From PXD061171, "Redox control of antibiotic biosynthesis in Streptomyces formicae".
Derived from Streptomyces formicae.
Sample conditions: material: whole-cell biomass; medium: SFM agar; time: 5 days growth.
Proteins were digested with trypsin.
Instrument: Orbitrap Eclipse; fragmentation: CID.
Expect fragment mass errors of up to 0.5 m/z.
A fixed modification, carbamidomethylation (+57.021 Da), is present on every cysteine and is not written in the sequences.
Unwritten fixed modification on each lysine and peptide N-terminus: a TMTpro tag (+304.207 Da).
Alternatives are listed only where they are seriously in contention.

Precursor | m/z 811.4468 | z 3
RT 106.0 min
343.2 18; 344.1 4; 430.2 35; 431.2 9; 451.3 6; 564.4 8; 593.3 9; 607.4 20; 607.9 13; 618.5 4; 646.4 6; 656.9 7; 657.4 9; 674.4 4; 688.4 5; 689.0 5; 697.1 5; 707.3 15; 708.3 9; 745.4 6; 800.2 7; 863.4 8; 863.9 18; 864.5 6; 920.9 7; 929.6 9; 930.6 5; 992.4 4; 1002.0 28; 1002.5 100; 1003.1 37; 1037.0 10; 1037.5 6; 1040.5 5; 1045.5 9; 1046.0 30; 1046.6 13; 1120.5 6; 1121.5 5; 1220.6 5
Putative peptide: GQLAAALGNLVENAVNYSPAR [high]
Elemental formula: C100[13C]7H175N29[15N]2O33 | Monoisotopic mass: 2431.3144 Da | Mass error: +1.7 ppm | Explained intensity: 62% | Bonds covered: 9 of 20 | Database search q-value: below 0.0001 | Order not shown by the fragments: G1-A4, A6-L7, G8-L10, E12-V15, P19-R21
Ions assigned: [(343.2, "y3"), (430.2, "y4"), (593.3, "y5"), (707.3, "y6"), (1120.5, "y10"), (674.4, "b4"), (745.4, "b5"), (929.6, "b7"), (607.4, "b10^2"), (656.9, "b11^2"), (863.9, "b15^2"), (1002.5, "b17^2"), (1046.0, "b18^2"), (646.4, "a4"), (1037.0, "b18-H2O^2 or b18-NH3^2"), (431.2, "y4 13C"), (708.3, "y6 13C"), (930.6, "b7 13C"), (1121.5, "y10 13C")]